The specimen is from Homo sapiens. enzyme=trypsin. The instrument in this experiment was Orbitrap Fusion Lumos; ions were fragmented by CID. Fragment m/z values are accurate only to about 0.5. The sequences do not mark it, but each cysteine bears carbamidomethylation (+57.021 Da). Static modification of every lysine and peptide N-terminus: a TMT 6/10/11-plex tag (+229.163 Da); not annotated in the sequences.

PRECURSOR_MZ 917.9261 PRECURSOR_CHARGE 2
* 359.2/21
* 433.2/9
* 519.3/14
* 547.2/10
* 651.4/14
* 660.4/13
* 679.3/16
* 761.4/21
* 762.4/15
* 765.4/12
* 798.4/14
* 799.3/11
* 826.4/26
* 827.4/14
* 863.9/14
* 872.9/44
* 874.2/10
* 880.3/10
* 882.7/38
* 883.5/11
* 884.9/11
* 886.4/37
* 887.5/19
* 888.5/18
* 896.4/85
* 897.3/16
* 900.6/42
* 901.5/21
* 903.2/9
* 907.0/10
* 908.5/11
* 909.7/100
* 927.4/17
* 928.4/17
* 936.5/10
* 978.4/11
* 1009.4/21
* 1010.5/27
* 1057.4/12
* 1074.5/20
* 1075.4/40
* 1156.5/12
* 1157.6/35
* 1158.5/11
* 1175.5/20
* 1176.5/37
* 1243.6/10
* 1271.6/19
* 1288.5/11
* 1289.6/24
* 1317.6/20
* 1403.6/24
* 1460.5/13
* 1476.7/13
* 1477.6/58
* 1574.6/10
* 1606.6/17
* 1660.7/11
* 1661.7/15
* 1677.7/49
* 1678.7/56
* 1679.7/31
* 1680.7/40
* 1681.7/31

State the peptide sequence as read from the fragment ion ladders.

In neutral form, the 2+ precursor at m/z 917.9261 has a mass of 1833.838 Da.

y ions, from the C-terminus, starting at water plus a proton (19.018):
y? 433.2: +414.2 = tentatively G + K(+229.16), order unknown
y? 547.2: +114.0 = N
y? 660.4: +113.2 = L/I
y? 761.4: +101.0 = T
y? 908.5: +147.1 = F
y? 1009.4: +100.9 = T
y? 1156.5: +147.1 = F
y? 1476.7: +320.2 = tentatively C(+57.02) + C(+57.02)
Subtract the last y ion from the whole peptide (MH+): 358.1 = E with the terminal +229.16

b fragments, read from the N-terminus, starting with one proton (1.007):
b1 359.2: +358.2 = E with the terminal +229.16
b2 519.3: +160.1 = C(+57.02)
b3 679.3: +160.0 = C(+57.02)
b4 826.4: +147.1 = F
b5 927.4: +101.0 = T
b6 1074.5: +147.1 = F
b7 1175.5: +101.0 = T
b8 1288.5: +113.0 = L/I
b? 1660.7: +372.2 = tentatively W + W
From: last b ion; to: whole peptide (MH+ - H2O); difference: 156.1 = R

Across the two ladders, b 1660.7 to the complement of y 433.2: 258.0 = tentatively E + E

Combined: ECCFTFTLN[gap 258.0]R. These steps give only the mass of each gap. Mass does not tell L from I, so L stands for either.

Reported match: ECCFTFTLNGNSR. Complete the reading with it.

The gap of 258.0 is GNS, calculated 258.096.
The whole peptide comes to 1833.834 Da, against 1833.838 measured.

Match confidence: 99%
Fragment ions: 359.2 [b1], 433.2 [y4], 519.3 [b2], 547.2 [y5], 651.4 [a3], 660.4 [y6], 679.3 [b3], 761.4 [y7], 798.4 [a4], 826.4 [b4], 827.4 [b4 isotope], 908.5 [y8], 927.4 [b5], 1009.4 [y9], 1074.5 [b6], 1156.5 [y10], 1157.6 [b7-18], 1158.5 [b7-18 isotope], 1175.5 [b7], 1288.5 [b8], 1476.7 [y12], 1660.7 [b12]